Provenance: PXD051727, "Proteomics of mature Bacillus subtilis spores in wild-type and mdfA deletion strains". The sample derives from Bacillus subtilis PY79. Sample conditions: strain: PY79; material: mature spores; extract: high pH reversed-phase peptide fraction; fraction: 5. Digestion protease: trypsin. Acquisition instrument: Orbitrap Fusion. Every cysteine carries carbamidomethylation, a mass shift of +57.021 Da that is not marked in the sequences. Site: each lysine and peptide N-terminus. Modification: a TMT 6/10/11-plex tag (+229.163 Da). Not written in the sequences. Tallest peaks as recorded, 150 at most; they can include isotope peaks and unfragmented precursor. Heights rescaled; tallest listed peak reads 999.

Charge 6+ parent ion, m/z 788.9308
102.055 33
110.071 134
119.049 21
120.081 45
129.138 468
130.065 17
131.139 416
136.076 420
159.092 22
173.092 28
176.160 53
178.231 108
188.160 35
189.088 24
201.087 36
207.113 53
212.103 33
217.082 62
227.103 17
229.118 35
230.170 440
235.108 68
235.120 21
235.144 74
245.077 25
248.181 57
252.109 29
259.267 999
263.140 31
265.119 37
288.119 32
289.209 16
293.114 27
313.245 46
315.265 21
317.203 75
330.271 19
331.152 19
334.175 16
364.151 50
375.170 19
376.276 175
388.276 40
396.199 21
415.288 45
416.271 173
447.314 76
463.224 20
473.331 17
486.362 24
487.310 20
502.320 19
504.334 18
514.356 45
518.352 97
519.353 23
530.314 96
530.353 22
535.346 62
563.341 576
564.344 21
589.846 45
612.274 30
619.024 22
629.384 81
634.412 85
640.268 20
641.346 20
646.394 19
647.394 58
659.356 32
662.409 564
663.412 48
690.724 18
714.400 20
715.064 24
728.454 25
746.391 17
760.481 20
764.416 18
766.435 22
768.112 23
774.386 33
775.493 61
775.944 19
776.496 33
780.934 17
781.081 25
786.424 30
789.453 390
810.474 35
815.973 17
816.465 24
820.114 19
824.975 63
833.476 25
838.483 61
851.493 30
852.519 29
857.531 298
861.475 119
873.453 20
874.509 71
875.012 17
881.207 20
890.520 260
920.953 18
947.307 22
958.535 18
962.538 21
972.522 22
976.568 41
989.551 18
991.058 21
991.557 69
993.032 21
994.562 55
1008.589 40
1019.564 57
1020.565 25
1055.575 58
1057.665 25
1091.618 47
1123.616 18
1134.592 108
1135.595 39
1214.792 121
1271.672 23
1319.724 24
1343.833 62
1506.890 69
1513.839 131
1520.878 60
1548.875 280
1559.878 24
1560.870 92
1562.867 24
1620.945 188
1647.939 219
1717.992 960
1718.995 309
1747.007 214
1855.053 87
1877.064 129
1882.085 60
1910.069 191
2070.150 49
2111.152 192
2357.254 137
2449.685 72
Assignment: SVFVLDEN[+0.9840]GKVVYAEYVSEATNHPNYEKPIEAAK, probability 99%
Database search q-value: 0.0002 | Protein's organism: Bacillus subtilis | Measured neutral mass: 4727.541 Da | Residues the ladder does not order: G9-K10, Y16-V17, S18-E19, T21-N22
Peak annotations: 376.276 y(1), 447.314 y(2), 518.352 y(3), 647.394 y(4), 760.481 y(5), 857.531 y(6), 1214.792 y(7), 1343.833 y(8), 1506.890 y(9), 1620.945 y(10), 1717.992 y(11), 1855.053 y(12), 619.024 y(12)³⁺, 2070.150 y(14), 690.724 y(14)³⁺, 714.400 y(15)³⁺, 2357.254 y(17), 786.424 y(17)³⁺, 317.203 b(1), 416.271 b(2), 563.341 b(3), 662.409 b(4), 775.493 b(5), 890.520 b(6), 1019.564 b(7), 1134.592 b(8), 1548.875 b(10), 1647.939 b(11), 1747.007 b(12), 1910.069 b(13), 991.058 b(14)²⁺, 1055.575 b(15)²⁺, 629.384 y(4)-H2O, 289.209 a(1), 388.276 a(2), 535.346 a(3), 634.412 a(4), 1520.878 a(10), 1882.085 a(13), 173.092 internal AT, 189.088 internal SE-CO, 201.087 internal AE, 207.113 internal YA-CO, 212.103 internal PN, 217.082 internal SE, 229.118 internal LD, 235.108 internal YA, 235.120 internal HP, 235.144 internal VY-CO, 245.077 internal DE, 252.109 internal NH, 263.140 internal VY, 265.119 internal EY-CO, 288.119 internal SEA, 293.114 internal EY, 334.175 internal VYA, 364.151 internal YAE, 375.170 internal PNY, 415.288 internal GK, 487.310 internal EK, 514.356 internal GKV, 530.314 internal N[+0.9840]GK, 659.356 internal EN[+0.9840]GK, 764.416 internal NYEK, 102.055 immonium E, 110.071 immonium H, 120.081 immonium F, 136.076 immonium Y, 230.170 whole tag, 129.138 tag reporter, 131.139 tag reporter, 519.353 y(3) isotope, 564.344 b(3) isotope, 663.412 b(4) isotope, 776.496 b(5) isotope, 1020.565 b(7) isotope, 1135.595 b(8) isotope, 1718.995 y(11) isotope